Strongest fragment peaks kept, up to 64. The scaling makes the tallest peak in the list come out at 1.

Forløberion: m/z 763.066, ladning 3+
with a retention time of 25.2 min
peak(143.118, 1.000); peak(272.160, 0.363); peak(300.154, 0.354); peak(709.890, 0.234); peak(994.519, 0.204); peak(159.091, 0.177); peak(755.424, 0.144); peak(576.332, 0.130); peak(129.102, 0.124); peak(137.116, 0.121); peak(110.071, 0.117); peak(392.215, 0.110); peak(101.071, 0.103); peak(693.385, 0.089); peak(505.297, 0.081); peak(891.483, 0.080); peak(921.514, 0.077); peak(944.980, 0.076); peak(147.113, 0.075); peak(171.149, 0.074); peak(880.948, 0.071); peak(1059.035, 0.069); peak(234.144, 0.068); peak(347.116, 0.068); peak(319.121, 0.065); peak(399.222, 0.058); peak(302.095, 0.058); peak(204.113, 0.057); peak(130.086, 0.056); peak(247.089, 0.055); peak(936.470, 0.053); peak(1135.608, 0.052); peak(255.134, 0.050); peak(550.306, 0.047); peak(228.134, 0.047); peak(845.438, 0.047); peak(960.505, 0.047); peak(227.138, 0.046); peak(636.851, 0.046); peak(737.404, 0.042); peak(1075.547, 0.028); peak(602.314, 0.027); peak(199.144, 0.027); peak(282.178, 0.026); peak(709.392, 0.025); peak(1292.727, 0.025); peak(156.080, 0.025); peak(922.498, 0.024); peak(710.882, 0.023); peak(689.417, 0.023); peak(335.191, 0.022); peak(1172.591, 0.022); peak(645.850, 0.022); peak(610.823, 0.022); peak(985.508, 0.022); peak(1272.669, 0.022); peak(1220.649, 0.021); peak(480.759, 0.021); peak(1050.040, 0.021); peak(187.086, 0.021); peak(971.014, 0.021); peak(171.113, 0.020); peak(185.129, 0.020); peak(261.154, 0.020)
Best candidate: (cam)-LEVQATDREENKQIALGTSK
Probability correct: 0.80
Could also be: LE(cam)VQATDREENKQIALGTSK, 0.05
Ion assignments for the first candidate: 143.118 = a1, 272.160 = a2, 300.154 = b2, 994.519 = y18++, 576.332 = y6, 129.102 = y1-H2O, 392.215 = y4, 101.071 = Imm-Q, 505.297 = y5, 944.980 = y17++, 147.113 = y1, 880.948 = y16++, 1059.035 = y19++, 234.144 = y2, 399.222 = b3, 130.086 = y1-NH3, 936.470 = y17-NH3++, 228.134 = internal VQ, 845.438 = y15++, 737.404 = y13++, 689.417 = y7, 335.191 = y3, 985.508 = y18-H2O++, 1050.040 = y19-H2O++, 171.113 = b1, 185.129 = internal IA

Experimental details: The specimen is from Homo sapiens. Experimental condition: strain: HEK293T; material: nuclear extract pull-down; extract: mononucleosome pull-down, in-gel digest; bait: H2AK119ub1 mononucleosome and unmodified H2A mononucleosome mixed. Proteins were digested with trypsin. MS2 spectra: HCD, acquired on Q Exactive.